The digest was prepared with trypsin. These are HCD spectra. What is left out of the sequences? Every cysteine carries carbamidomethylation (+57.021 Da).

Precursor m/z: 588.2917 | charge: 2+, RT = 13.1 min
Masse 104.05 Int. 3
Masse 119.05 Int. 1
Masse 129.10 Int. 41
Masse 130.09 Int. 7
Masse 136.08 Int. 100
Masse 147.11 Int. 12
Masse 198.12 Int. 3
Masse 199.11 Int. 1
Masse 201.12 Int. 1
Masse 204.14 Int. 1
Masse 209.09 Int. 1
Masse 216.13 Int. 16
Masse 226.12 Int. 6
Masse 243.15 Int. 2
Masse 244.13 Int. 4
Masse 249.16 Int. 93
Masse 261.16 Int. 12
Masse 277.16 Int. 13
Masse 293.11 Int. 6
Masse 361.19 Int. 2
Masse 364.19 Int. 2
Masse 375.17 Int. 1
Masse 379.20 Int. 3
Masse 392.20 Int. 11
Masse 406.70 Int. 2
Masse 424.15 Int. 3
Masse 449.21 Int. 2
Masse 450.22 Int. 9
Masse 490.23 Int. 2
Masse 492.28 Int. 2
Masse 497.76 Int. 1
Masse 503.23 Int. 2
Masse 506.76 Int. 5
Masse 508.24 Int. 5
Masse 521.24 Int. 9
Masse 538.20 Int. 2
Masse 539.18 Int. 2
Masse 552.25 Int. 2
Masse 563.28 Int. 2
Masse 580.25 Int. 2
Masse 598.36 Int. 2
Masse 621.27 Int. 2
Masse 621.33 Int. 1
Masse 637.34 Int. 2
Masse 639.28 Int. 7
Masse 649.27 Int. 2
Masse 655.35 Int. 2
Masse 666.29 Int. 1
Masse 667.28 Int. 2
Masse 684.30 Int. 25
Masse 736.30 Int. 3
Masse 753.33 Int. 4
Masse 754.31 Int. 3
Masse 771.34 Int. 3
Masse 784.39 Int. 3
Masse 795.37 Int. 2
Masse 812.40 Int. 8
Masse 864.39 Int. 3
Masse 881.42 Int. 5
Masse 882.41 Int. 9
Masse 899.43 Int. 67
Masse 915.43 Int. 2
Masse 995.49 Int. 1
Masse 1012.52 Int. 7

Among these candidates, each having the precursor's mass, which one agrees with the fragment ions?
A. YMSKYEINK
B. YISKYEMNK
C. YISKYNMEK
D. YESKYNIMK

Option B: YISKYEMNK.

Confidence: secure
Fragment annotation: 104.05 Imm-M; 129.10 y1-H2O; 130.09 y1-NH3; 136.08 Imm-Y; 147.11 y1; 198.12 int. SK-H2O; 201.12 int. IS; 216.13 int. SK; 243.15 y2-H2O; 244.13 y2-NH3; 249.16 a2; 261.16 y2; 277.16 b2; 293.11 int. YE; 361.19 int. SKY-H2O; 364.19 b3; 375.17 y3-NH3; 379.20 int. SKY; 392.20 y3; 406.70 y6(2+); 424.15 int. YEM; 450.22 y7(2+); 492.28 b4; 497.76 y8-H2O(2+); 503.23 y4-H2O; 506.76 y8(2+); 508.24 int. SKYE; 521.24 y4; 538.20 int. YEMN; 552.25 int. KYEM; 637.34 b5-H2O; 655.35 b5; 666.29 y5-H2O; 667.28 y5-NH3; 684.30 y5; 784.39 b6; 795.37 y6-NH3; 812.40 y6; 881.42 y7-H2O; 882.41 y7-NH3; 899.43 y7; 915.43 b7; 995.49 y8-NH3; 1012.52 y8